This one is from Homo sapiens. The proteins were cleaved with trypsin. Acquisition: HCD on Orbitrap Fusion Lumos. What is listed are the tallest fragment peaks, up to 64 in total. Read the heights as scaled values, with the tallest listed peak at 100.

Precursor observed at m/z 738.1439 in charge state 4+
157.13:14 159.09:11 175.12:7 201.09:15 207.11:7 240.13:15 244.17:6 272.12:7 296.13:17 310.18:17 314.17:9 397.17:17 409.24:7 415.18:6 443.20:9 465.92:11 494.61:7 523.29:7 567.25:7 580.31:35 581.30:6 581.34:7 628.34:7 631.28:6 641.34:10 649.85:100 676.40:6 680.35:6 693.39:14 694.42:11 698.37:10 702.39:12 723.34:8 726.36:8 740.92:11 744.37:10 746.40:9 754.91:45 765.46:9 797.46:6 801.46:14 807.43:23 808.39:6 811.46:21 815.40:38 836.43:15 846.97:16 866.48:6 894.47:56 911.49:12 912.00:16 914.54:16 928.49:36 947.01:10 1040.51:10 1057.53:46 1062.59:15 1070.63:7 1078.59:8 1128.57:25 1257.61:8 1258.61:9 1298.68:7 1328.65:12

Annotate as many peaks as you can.
y2 +YK 310.18, y3 +V 409.24, y4 +N 523.29, y5 +G 580.31, y6 +L 693.39, y7 +N 807.43, y8 +S 894.47, y9 +Y 1057.53, y10 +A 1128.57, y11 +E 1257.61, y12 +A 1328.65, b3 +SAH 296.13, b4 +F 443.20, b6 +ST 631.28, b7 +L 744.37, b8 +A 815.40, b9 +I 928.49, b12 +KQN 1298.68, b12^2 649.85, b13^2 +P 698.37, b13^3 465.92, b14^2 +L 754.91, b15^2 +L 811.46, b16^2 +A 846.97, b17^2 +E 911.49, b18^2 +A 947.01, y9-NH3 1040.51, b7-H2O 726.36, b14-NH3^2 746.40, internal-AE 201.09, internal-AEA 272.12, internal-LAE 314.17, b17^2 isotope 912.00, y11 isotope 1258.61

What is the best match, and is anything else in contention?
SAHFSTLAIKQNPLLAEAYSNLGNVYK - confident, 99%

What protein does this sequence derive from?
UDP-N-acetylglucosamine--peptide N-acetylglucosaminyltransferase 110 kDa subunit (OGT, O15294), residues 74 to 100.